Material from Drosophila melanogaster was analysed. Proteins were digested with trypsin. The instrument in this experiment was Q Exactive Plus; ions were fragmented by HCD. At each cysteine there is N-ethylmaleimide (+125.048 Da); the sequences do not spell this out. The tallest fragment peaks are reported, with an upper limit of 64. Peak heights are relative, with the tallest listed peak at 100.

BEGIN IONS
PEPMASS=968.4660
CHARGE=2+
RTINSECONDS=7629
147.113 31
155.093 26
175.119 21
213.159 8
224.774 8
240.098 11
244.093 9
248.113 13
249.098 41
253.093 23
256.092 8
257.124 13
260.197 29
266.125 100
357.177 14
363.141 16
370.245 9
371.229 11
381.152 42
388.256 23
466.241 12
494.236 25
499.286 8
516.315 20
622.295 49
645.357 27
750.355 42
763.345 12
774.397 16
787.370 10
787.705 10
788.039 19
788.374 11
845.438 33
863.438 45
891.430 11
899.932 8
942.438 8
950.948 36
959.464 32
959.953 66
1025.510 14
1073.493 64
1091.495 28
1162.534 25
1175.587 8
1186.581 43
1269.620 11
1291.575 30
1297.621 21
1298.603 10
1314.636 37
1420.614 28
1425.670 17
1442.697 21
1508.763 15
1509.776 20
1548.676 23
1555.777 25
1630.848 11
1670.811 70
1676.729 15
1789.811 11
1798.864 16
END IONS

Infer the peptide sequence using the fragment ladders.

The precursor ion (m/z 968.4660, charge 2+) has a neutral mass of 1934.917 Da.

y ladder (C-terminus first), start = water + proton (19.018):
y1 147.113: +128.095 = K
y2 260.197: +113.084 = L/I
y3 388.256: +128.059 = Q
y4 516.315: +128.059 = Q
y5 645.357: +129.042 = E
y6 774.397: +129.040 = E
y7 845.438: +71.041 = A
y8 1073.493: +228.055 = C(+125.05)
y9 1186.581: +113.088 = L/I
y10 1314.636: +128.055 = Q
y11 1442.697: +128.061 = Q
y12 1555.777: +113.080 = L/I
y13 1670.811: +115.034 = D
y14 1798.864: +128.053 = Q
Step from the final y ion to the whole peptide (MH+): 137.06 = H

b ladder as read from the N-terminus, with a proton (1.007) as the base:
b2 266.125: +265.118 = a gap, perhaps H + Q
b3 381.152: +115.027 = D
b4 494.236: +113.084 = L/I
b5 622.295: +128.059 = Q
b6 750.355: +128.060 = Q
b7 863.438: +113.083 = L/I
b8 1091.495: +228.057 = C(+125.05)
b9 1162.534: +71.039 = A
b10 1291.575: +129.041 = E
b11 1420.614: +129.039 = E
b12 1548.676: +128.062 = Q
b13 1676.729: +128.053 = Q
b14 1789.811: +113.082 = L/I
End of the b ladder to MH+ - H2O: 128.10 = K

The peptide that matches is HQDLQQLCAEEQQLK, with a calculated mass of 1934.916 Da. Telling L from I takes more than these masses.

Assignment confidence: very high
Peaks accounted for:
ion	m/z
y1	147.113
internal QD	244.093
b2-H2O	248.113
b2-NH3	249.098
internal QQ	257.124
y2	260.197
b2	266.125
internal QDL	357.177
b3-H2O	363.141
y3-H2O	370.245
y3-NH3	371.229
b3	381.152
y3	388.256
a4	466.241
b4	494.236
y4-NH3	499.286
y4	516.315
b5	622.295
y5	645.357
b6	750.355
y6	774.397
y7	845.438
b7	863.438
y14-NH3(2+)	891.430
y14(2+)	899.932
precursor-H2O(2+)	959.464
precursor-NH3(2+)	959.953
y8	1073.493
b8	1091.495
b9	1162.534
y9	1186.581
b10	1291.575
y10-NH3	1297.621
y10	1314.636
b11	1420.614
y11-NH3	1425.670
y11	1442.697
b12	1548.676
y12	1555.777
y13	1670.811
b13	1676.729
b14	1789.811
y14	1798.864